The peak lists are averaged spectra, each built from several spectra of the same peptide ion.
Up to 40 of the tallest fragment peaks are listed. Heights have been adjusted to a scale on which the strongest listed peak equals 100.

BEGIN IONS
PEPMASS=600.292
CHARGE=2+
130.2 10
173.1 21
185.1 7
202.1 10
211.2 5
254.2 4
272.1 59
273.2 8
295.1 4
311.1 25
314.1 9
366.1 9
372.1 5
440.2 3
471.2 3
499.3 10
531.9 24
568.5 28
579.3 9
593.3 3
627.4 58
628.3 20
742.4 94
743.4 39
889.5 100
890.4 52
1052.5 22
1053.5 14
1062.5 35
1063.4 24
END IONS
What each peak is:
y(2) +PR	272.1
y(5) +ELL	627.4
y(5)++	314.1
y(6) +D	742.4
y(6)++	372.1
y(7) +F	889.5
y(8) +Y	1052.5
b(2) +M(ox)Y	311.1
y(2)-H2O	254.2
b(3)-H2O	440.2
y(5) isotope	628.3
y(6) isotope	743.4
y(7) isotope	890.4
y(8) isotope	1053.5
Peptide call: M(ox)YFDELLPR - secure
Mods: oxidation on M1
Formula: C55H82N12O16S
Theoretical neutral mass: 1198.5692 Da
Share of listed intensity explained: 71%
Cleavages seen: 5 of 8
Protein: Chorismate mutase 1, chloroplastic (CM1, B4FNK8)
Organism: Zea mays

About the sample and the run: Material from Zea mays was analysed. Fragmentation = HCD. The fragment scans are low resolution (about ±0.5 m/z).